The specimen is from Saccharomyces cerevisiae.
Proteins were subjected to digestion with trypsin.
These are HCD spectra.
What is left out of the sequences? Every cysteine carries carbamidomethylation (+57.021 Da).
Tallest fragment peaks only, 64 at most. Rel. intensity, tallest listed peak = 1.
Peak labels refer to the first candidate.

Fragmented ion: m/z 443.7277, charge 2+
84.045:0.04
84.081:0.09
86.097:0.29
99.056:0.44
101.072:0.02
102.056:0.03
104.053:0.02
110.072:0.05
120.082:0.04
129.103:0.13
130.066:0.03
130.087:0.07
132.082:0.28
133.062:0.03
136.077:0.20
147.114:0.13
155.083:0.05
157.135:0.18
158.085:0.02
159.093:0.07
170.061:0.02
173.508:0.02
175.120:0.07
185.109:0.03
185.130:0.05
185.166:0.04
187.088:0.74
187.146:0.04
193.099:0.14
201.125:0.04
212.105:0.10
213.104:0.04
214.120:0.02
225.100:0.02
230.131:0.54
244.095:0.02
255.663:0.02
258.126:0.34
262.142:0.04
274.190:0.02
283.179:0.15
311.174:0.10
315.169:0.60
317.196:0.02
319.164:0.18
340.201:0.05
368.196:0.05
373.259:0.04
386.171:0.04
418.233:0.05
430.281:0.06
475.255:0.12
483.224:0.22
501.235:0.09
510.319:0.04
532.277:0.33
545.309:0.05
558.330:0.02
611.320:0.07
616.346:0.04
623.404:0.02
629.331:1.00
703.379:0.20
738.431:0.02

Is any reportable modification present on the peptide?
Nope.

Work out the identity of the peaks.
[(629.331, "y7"), (315.169, "y7++"), (230.131, "a2"), (258.126, "b2"), (532.277, "y6"), (483.224, "PGGVGD internal"), (319.164, "y3"), (129.103, "y1-H2O"), (147.114, "y1"), (475.255, "y5"), (311.174, "PGGV internal"), (212.105, "PGG internal"), (84.081, "Imm-K-NH3"), (159.093, "Imm-W"), (611.320, "y7-H2O"), (130.087, "y1-NH3"), (418.233, "y4"), (155.083, "PG internal"), (368.196, "PGGVG internal"), (262.142, "y2"), (214.120, "GGV internal")]

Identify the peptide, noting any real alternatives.
AWPGGVGDK
Reliability: 99%

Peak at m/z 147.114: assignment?
The ion observed at m/z 147.114 is y1. It represents the last residue (K), charge 1+.